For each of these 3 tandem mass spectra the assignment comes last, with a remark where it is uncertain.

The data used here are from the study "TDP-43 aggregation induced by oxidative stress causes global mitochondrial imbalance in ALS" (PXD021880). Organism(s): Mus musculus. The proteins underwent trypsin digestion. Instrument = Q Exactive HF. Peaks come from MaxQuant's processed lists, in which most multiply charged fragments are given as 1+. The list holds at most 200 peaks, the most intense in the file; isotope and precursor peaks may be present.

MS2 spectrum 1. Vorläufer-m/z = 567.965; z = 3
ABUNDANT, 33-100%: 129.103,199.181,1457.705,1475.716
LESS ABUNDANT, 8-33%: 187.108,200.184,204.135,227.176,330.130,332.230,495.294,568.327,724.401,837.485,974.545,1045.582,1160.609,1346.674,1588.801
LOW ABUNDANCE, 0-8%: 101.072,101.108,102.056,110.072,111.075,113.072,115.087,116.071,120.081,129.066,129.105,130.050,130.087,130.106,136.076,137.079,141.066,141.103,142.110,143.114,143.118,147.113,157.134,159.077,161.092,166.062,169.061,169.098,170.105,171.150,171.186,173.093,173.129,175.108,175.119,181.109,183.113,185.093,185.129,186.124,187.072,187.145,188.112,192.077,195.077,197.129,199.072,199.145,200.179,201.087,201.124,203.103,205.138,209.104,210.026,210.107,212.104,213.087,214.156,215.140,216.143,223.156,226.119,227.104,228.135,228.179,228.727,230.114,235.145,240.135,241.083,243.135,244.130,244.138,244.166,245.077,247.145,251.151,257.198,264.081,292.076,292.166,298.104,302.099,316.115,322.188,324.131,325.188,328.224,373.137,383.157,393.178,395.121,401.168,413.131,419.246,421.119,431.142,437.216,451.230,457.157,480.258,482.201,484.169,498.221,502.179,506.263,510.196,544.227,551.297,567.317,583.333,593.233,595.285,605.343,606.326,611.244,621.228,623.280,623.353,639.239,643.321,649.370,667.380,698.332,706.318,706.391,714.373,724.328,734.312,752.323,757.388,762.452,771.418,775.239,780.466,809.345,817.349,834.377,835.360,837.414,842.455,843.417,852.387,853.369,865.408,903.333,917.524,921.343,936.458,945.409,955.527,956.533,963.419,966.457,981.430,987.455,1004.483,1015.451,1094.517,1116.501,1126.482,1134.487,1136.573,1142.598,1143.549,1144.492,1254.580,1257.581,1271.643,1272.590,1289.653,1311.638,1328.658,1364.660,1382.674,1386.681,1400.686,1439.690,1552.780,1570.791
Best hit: LLEGEDAHLTQYK[+57.0215]K
Chance of being right: 45%
Other possibilities: LLEGEDAHLTQYKK[+57.0215] 30%
Same sequence; the site is what is uncertain.
Labelled peaks (top candidate):
147.11	y1
332.23	y2
495.29	y3
623.35	y4
724.40	y5
837.49	y6
419.25	y6^2+
974.55	y7
1045.58	y8
1160.61	y9
1289.65	y10
1346.67	y11
1475.72	y12
1588.80	y13
227.18	b2
865.41	b8
129.10	y1-18
130.09	y1-17
605.34	y4-18
606.33	y4-17
706.39	y5-18
1142.60	y9-18
1271.64	y10-18
1328.66	y11-18
1457.71	y12-18
1570.79	y13-18
199.18	a2
328.22	a3
837.41	a8
159.08	int EG-28
169.06	int EG-18
181.11	int AH-28
187.07	int EG
187.15	int LT-28
197.13	int LT-18
209.10	int AH
212.10	int TQ-18
215.14	int LT
223.16	int HL-28
230.11	int TQ
243.14	int LE
245.08	int ED
251.15	int HL
298.10	int EGE-18
302.10	int GED
316.12	int EGE
322.19	int AHL
324.13	int DAH
373.14	int GEDA
393.18	int TQY
431.14	int EGED
437.22	int DAHL
480.26	int HLTQ
506.26	int LTQY
101.07	Q immonium
101.11	K immonium
102.06	E immonium
110.07	H immonium
136.08	Y immonium
111.08	H immonium isotope
137.08	Y immonium isotope
200.18	a2 isotope
210.11	int AH isotope
216.14	int LT isotope
228.18	b2 isotope
244.14	int LE isotope

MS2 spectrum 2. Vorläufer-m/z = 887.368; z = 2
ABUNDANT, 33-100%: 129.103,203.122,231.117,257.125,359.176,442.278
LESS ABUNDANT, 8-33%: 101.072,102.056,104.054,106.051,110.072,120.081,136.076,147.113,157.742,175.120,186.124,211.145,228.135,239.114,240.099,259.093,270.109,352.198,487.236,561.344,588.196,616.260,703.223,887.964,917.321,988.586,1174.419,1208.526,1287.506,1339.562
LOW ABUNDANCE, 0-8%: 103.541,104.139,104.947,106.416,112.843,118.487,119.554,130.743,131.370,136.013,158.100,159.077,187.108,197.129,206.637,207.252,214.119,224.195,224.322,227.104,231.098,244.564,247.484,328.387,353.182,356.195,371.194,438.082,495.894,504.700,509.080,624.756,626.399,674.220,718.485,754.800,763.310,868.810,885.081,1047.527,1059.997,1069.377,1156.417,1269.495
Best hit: MVQQLQEDVDMEEAS plus a sodium ion in place of a proton (+21.982 Da), site not determined
Chance of being right: 90%
Labelled peaks:
106.05	y1
703.22	y6
917.32	y8
1174.42	y10
1287.51	y11
231.12	b2
359.18	b3
487.24	b4
1208.53	b10
1339.56	b11
159.08	y2-18
1156.42	y10-18
1269.50	y11-18
203.12	a2
353.18	int LQE-18
356.20	int VQQ
371.19	int LQE
101.07	Q immonium
102.06	E immonium
104.05	M immonium

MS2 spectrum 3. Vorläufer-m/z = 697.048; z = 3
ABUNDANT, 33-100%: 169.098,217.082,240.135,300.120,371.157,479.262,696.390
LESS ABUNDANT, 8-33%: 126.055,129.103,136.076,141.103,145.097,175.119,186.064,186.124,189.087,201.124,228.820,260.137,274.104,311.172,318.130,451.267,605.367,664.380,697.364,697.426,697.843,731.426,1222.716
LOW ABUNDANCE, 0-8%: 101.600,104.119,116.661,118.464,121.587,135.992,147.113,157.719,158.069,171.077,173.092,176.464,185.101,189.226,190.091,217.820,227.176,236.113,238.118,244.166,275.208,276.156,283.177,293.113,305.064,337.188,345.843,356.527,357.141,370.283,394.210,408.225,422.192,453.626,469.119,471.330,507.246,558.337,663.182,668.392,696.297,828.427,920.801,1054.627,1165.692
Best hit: SETAPAAPAAPAPAEK[+57.0215]TPVKK
Chance of being right: 25%
Other possibilities: SETAPAAPAAPAPAE[+57.0215]KTPVKK 15%
Same sequence; the site is what is uncertain.
Labelled peaks (top candidate):
147.11	y1
275.21	y2
471.33	y4
1054.63	y9
1222.72	y11
731.43	y14^2+
217.08	b2
318.13	b3
129.10	y1-18
300.12	b3-18
371.16	b4-18
189.09	a2
240.14	int APA
311.17	int APAA
337.19	int PAAP
408.23	int PAAPA
479.26	int PAAPAA
190.09	a2 isotope